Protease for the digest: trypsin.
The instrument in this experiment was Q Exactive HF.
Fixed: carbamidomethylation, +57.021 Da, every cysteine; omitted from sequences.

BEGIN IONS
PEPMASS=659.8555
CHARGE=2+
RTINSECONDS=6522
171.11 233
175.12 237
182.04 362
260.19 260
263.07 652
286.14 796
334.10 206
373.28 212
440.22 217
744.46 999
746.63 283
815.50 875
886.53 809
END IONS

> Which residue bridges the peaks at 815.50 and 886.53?
They sit 71.03 apart, and that matches alanine (A) (residue mass 71.04).

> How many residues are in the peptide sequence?
It contains 13 residues.

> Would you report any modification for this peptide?
Yes, specifically oxidation on M4.

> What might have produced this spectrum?
GIDM[Oxidation]AAGNSILIK (prob. 99%)

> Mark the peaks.
171.11 b2; 260.19 y2; 263.07 int(DM[Oxidation]); 286.14 b3; 334.10 int(DM[Oxidation]A); 373.28 y3; 744.46 y7; 815.50 y8; 886.53 y9

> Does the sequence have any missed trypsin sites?
Zero missed sites.